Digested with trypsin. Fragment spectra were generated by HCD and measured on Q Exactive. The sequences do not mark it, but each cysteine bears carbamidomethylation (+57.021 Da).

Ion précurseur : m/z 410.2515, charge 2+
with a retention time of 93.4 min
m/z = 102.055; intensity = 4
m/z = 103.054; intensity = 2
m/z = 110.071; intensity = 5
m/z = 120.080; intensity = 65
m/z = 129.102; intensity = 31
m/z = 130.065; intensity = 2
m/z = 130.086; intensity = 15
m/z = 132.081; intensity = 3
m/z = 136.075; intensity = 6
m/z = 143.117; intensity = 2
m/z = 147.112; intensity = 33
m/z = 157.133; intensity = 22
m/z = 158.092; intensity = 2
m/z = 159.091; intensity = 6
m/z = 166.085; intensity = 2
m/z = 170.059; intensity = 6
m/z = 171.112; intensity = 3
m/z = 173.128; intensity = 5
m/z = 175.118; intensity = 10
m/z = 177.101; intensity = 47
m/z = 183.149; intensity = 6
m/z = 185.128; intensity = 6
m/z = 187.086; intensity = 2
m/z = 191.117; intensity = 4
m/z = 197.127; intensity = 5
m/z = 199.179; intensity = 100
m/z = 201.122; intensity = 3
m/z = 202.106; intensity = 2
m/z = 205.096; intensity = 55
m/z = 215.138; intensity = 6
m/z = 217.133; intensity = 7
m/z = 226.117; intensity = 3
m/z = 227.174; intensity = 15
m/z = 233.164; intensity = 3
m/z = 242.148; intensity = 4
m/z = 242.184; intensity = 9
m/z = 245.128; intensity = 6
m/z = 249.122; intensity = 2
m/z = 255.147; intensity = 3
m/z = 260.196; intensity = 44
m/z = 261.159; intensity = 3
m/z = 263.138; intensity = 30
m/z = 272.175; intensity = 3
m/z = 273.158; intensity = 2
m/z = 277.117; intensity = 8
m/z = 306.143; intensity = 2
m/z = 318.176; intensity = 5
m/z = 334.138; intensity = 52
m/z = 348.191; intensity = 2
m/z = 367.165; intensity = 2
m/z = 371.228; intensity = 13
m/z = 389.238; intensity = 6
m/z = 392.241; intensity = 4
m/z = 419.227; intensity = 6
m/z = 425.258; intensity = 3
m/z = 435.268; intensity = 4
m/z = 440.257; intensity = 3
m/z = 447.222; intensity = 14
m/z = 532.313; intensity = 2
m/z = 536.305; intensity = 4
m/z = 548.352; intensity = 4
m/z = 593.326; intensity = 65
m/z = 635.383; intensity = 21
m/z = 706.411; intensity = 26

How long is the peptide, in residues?
The peptide has 7 residues.

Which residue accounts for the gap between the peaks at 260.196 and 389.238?
A difference of 129.042 is observed; it matches glutamate (E), residue mass 129.043.

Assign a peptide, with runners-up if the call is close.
{"LLGFEIK": "99%"}

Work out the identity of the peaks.
a2+ 199.179, F immonium 120.080, y5+ 593.326, internal-GF 205.096, internal-GFE 334.138, internal-GF-CO 177.101, y2+ 260.196, y1+ 147.112, y1-H2O+ 129.102, y6+ 706.411, y1-NH3+ 130.086, b2+ 227.174, internal-LGFE 447.222, y3-H2O+ 371.228, y2-H2O+ 242.184, internal-FE 277.117, y3+ 389.238, y4+ 536.305, E immonium 102.055, internal-LG 171.112, internal-FE-CO 249.122, internal-LG-CO 143.117

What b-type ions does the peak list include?
b2.

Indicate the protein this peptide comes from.
Ribosome-binding protein (DASC09_006670, A0AAV5QF23, Saccharomycopsis crataegensis), residues 91 to 97.

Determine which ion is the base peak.
m/z: 199.179 | Ion: a2+ | Description: the first 2 residues (LL), charge 1+, minus CO